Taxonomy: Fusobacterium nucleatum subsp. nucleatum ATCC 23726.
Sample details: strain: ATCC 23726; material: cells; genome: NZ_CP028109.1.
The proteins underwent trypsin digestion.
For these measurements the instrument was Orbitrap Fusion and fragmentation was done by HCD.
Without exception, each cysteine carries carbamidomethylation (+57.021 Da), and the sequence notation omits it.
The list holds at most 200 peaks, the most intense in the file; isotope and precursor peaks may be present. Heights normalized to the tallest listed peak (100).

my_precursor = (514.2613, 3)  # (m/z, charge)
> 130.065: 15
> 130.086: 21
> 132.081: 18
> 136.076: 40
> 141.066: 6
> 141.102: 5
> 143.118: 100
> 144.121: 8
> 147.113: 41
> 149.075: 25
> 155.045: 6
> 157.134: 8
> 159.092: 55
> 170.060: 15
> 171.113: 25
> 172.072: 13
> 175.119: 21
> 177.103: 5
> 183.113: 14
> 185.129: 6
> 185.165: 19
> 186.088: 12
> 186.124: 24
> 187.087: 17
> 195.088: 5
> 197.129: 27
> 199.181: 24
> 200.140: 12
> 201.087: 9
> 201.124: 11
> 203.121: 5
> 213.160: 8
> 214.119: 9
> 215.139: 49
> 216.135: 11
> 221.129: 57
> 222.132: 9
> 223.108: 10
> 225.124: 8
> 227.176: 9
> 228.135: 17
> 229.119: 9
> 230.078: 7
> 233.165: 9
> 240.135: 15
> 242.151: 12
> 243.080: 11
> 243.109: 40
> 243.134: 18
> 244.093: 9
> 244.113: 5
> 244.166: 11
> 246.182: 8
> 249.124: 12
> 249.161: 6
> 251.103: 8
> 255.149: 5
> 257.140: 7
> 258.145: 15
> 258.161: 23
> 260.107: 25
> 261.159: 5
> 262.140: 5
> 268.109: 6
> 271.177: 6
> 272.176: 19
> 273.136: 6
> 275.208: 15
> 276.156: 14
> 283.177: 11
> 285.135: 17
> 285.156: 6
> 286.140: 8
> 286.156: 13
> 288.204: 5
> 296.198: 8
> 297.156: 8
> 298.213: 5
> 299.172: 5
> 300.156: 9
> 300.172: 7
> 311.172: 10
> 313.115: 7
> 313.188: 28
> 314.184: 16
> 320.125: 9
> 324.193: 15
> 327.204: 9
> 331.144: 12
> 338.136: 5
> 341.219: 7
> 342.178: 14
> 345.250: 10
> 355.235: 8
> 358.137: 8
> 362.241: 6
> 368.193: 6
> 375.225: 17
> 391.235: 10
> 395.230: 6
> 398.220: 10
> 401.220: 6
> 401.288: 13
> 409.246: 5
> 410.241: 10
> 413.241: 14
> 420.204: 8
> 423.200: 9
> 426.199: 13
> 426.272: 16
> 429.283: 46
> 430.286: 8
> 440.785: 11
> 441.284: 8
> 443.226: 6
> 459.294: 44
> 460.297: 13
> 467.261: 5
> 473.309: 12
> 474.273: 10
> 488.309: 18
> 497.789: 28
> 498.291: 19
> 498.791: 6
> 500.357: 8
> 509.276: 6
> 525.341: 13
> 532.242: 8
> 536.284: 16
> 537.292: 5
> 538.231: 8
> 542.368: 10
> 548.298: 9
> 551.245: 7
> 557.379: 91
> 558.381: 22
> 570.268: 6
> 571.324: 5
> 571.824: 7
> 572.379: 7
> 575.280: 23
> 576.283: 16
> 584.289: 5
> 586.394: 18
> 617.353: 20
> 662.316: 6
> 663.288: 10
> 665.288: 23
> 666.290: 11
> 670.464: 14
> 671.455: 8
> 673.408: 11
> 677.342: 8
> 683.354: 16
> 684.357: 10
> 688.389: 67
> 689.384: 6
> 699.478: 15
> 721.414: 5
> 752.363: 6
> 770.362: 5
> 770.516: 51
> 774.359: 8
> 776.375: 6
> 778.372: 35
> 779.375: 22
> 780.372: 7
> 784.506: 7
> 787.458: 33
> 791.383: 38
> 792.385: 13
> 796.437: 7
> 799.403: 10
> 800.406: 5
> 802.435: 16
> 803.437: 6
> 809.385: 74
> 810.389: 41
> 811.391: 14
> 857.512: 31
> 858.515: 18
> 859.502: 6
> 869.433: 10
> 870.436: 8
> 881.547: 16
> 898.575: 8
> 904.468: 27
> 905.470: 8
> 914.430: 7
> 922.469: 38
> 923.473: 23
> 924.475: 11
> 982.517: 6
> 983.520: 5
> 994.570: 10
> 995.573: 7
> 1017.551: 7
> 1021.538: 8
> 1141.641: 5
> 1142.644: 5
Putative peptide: WSSYIINEMNRK
Confidence: fairly high
Modifications: none
Elemental formula: C68H105N19O20S
Theoretical neutral mass: 1539.7504 Da
Explained intensity: 9%
Bond coverage: 6 of 11
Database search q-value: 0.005
Neutral mass: 1539.762 Da
Stretches of unproven order: W1-Y4, M9-R11
Peak identities:
159.092	Imm-W
147.113	y1
136.076	Imm-Y
791.383	y6
904.468	y7
130.086	y1-NH3
792.385	y6 isotope
548.298	y4
774.359	y6-NH3
677.342	y5
905.470	y7 isotope
1017.551	y8
509.276	y8²⁺
Probable co-eluting peptide: VWIFHGEVLPSKK (3+), giving y2 275.208, b2 286.156, y3 362.241, y4 459.294, y5 572.379, y8 857.512, b7 869.433, y9 994.570, y10 1141.641